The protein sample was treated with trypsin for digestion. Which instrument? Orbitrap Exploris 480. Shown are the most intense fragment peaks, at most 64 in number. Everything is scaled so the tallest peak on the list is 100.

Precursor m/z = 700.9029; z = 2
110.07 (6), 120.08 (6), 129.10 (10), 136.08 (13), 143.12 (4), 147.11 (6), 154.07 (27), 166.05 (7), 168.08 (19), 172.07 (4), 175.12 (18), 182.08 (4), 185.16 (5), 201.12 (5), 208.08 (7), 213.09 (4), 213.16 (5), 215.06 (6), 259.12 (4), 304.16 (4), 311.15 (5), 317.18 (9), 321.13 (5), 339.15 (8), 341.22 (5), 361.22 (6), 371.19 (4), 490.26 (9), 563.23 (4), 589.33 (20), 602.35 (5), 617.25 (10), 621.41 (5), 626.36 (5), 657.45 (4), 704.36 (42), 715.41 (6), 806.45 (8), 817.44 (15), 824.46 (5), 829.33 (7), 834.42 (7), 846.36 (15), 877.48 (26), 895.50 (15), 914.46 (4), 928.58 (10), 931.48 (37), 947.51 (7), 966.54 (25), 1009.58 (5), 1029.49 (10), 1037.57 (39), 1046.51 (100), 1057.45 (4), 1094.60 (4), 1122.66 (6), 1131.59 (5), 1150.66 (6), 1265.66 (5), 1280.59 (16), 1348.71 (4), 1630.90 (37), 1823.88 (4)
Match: LVQIIATEESGIK, 50%
Fragment matches:
129.10: y1-H2O
147.11: y1
185.16: a2
213.16: b2
341.22: b3
834.42: y8
947.51: y9